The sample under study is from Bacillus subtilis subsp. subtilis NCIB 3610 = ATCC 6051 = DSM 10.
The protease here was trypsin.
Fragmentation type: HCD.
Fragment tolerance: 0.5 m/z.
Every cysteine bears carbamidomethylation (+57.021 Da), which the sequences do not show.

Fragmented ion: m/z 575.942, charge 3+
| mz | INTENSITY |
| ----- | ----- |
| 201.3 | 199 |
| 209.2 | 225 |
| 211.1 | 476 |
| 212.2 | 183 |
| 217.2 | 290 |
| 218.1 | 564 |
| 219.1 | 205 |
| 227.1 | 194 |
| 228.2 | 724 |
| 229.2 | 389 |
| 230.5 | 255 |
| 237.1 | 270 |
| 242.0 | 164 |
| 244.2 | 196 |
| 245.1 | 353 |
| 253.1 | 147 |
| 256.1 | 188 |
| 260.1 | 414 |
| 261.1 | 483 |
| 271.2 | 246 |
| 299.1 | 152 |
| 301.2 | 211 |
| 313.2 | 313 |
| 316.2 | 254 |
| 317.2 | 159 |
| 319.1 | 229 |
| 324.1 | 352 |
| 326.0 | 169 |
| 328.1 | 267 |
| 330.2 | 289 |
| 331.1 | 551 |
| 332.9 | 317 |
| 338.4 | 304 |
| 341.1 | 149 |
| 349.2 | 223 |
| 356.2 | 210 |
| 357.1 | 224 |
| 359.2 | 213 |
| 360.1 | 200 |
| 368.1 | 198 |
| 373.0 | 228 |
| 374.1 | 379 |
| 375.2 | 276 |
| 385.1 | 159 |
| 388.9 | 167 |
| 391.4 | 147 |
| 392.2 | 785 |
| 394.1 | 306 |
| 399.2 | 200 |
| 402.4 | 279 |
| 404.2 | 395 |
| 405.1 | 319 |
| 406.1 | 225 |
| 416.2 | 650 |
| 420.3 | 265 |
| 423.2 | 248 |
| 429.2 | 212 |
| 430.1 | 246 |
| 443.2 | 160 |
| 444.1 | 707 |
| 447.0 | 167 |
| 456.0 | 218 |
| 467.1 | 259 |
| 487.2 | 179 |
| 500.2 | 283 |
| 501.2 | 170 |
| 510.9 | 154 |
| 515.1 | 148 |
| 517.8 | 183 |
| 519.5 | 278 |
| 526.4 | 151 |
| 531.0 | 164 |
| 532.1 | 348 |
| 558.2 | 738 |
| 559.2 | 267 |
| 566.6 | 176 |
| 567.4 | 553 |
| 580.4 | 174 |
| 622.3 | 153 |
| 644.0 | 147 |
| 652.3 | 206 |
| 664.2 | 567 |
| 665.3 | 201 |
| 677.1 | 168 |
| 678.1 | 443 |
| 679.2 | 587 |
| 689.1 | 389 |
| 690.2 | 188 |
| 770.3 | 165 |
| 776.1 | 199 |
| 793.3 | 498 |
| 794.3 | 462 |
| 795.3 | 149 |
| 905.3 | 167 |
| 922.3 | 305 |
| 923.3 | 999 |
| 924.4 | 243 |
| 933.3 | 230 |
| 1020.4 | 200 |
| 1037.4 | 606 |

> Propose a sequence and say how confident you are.
SVHVHDEEEPFTTAK [almost certain, 99%]

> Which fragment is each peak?
664.2 is y6, 218.1 is y2, 567.4 is y5, 793.3 is y7, 324.1 is b3, 532.1 is b9 2+, 922.3 is y8, 338.4 is b6 2+, 420.3 is y4, 467.1 is b8 2+, 423.2 is b4, 933.3 is b8, 319.1 is y3, 652.3 is y11 2+, 665.3 is y6 M+1, 580.4 is b10 2+, 770.3 is y13 2+, 526.4 is y9 2+

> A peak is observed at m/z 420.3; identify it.
m/z 420.3 represents y4, namely the last 4 residues (TTAK), charge 1+.

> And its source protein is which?
Uncharacterized protein YvlB (yvlB, O34628), residues 44 to 58.